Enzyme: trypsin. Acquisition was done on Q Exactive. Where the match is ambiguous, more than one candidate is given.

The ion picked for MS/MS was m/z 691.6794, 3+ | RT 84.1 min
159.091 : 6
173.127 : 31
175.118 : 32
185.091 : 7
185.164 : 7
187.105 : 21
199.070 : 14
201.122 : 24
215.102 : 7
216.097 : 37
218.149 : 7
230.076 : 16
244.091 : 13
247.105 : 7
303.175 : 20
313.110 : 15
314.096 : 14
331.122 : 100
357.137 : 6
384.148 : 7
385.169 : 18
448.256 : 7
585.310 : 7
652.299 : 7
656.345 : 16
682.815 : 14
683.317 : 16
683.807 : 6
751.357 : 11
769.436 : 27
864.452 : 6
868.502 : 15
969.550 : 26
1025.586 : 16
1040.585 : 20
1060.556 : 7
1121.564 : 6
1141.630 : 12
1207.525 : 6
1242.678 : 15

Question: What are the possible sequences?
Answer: TNDVAGDGTTTATVLAHAMVK
Probability correct: 99%
Not ruled out: n/a

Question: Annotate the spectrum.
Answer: 448.256 [y4]; 585.310 [y5]; 656.345 [y6]; 769.436 [y7]; 868.502 [y8]; 969.550 [y9]; 1040.585 [y10]; 1141.630 [y11]; 1242.678 [y12]; 216.097 [b2]; 331.122 [b3]; 199.070 [b2-NH3]; 313.110 [b3-H2O]; 314.096 [b3-NH3]; 173.127 [TV-CO internal]; 187.105 [DV-CO internal]; 201.122 [TV internal]; 215.102 [DV internal]; 230.076 [ND internal]; 244.091 [AGD internal]

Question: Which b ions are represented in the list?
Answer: b2 and b3.

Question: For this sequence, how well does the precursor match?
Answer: Theoretical m/z 691.6809; mass error -2.1 ppm.

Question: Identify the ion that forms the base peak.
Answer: The peak at m/z 331.122 comes from b3, that is, the first 3 residues (TND), charge 1+.

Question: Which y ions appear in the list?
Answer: y4, y5, y6, y7, y8, y9, y10, y11 and y12.